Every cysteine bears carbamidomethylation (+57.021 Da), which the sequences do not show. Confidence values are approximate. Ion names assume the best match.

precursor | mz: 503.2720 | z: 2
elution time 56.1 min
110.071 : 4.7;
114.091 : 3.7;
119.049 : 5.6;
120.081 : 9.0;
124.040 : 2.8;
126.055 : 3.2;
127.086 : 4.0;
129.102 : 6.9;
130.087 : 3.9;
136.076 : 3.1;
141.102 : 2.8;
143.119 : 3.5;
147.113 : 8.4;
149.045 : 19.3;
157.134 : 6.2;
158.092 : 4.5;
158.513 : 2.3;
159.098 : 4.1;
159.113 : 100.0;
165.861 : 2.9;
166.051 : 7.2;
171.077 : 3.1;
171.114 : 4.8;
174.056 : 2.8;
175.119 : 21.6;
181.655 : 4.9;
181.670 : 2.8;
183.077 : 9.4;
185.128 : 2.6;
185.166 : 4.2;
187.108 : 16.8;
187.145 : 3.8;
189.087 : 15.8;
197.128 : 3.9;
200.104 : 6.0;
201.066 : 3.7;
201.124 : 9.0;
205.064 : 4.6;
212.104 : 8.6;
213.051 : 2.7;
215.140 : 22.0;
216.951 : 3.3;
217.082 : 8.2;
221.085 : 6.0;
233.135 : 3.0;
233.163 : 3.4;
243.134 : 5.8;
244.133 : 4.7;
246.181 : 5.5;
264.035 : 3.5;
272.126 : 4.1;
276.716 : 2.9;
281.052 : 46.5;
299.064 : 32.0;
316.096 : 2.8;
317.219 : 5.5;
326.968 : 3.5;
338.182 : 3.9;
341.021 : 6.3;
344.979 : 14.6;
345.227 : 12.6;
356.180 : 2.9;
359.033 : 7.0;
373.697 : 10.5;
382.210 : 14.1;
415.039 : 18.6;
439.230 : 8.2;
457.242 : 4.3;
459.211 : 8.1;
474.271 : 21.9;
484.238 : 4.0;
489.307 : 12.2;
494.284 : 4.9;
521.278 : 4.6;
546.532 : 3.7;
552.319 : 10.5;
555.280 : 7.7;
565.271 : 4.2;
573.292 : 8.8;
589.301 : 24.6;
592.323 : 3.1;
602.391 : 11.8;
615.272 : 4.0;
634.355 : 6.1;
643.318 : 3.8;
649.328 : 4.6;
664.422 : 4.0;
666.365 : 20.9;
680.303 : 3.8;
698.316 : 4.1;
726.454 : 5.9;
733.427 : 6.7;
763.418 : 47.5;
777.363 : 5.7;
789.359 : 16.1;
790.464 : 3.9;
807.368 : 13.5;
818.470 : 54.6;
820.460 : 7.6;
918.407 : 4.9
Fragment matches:
Y immonium	136.08
y_1-17	158.09
y_1	175.12
a_2	215.14
b_2	243.13
y_2	338.18
y_6-17^2	373.70
y_6^2	382.21
y_3	439.23
y_4	552.32
y_5-17	649.33
y_5	666.37
y_6	763.42
Likeliest peptide: LEPNLTYR (0.99)
Modified residues: none
Chemical formula: C45H72N12O14
Precursor error: +0.3 ppm
Cleavages seen: 6 of 7
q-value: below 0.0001
Species: Mycobacterium tuberculosis
Likely interfering peptide: SVSELTAAVK (2+), giving y_1 147.11, b_2 187.11, y_2 246.18, y_3 317.22, y_5 489.31, y_6 602.39, y_8 818.47

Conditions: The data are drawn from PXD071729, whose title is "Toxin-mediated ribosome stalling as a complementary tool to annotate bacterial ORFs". Sample from Mycobacterium tuberculosis H37Rv. Protein cleavage by trypsin. Source instrument: Orbitrap Eclipse.